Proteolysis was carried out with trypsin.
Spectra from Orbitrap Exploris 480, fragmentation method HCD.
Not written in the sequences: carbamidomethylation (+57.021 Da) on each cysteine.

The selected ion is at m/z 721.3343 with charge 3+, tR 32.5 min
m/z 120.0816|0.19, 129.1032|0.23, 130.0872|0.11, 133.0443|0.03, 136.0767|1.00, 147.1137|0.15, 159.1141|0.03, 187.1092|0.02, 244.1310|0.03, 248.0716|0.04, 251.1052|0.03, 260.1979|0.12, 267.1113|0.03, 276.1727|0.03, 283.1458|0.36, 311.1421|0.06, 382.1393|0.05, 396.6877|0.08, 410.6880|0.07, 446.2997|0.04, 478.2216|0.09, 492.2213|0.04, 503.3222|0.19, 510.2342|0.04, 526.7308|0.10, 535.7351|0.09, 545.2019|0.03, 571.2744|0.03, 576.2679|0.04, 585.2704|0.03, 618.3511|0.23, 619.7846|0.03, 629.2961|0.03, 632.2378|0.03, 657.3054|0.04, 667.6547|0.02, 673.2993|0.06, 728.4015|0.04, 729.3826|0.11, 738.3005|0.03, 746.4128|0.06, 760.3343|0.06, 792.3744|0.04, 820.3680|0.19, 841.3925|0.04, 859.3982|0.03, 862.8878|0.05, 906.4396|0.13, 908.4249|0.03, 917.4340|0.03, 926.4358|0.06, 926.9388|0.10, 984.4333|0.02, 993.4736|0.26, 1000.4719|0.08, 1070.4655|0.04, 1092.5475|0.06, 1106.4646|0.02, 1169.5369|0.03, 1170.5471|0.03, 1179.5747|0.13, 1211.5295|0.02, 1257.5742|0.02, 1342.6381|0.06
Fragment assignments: y1 at 147.1137, y2 at 260.1979, y4 at 446.2997, y5 at 503.3222, y6 at 618.3511, y7 at 746.4128, y8 at 906.4396, y9 at 993.4736, y10 at 1092.5475, y11 at 1179.5747, y12 at 1342.6381, y16++ at 926.4358, b2 at 311.1421, b6 at 820.3680, b6++ at 410.6880, b7++ at 492.2213, b8 at 1070.4655, b8++ at 535.7351, b9 at 1169.5369, b9++ at 585.2704, y1-H2O at 129.1032, y1-NH3 at 130.0872, y7-H2O at 728.4015, y7-NH3 at 729.3826, y16-H2O++ at 917.4340, b8-H2O++ at 526.7308, b9-H2O++ at 576.2679, b10-H2O++ at 619.7846, a2 at 283.1458, a6 at 792.3744, SV-CO internal at 159.1141, SV internal at 187.1092, KD internal at 244.1310, SC internal at 248.0716, YS internal at 251.1052, EH internal at 267.1113, FK internal at 276.1727, DEH internal at 382.1393, KDEH internal at 510.2342, DEHY internal at 545.2019, immonium F at 120.0816, immonium C(cam) at 133.0443, immonium Y at 136.0767, y16++ M+1 at 926.9388, b9 M+1 at 1170.5471
Top hit: YFKDEHYSVSCQN(deam)GSVLK
Probability correct: 0.99
Modified residues: deamidation on N13; Chemical formula: C95H140N24O32S; Precursor mass error: +1.1 ppm; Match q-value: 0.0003; Order not fixed by the main ion series: Y1-F2, K3-H6, S15-V16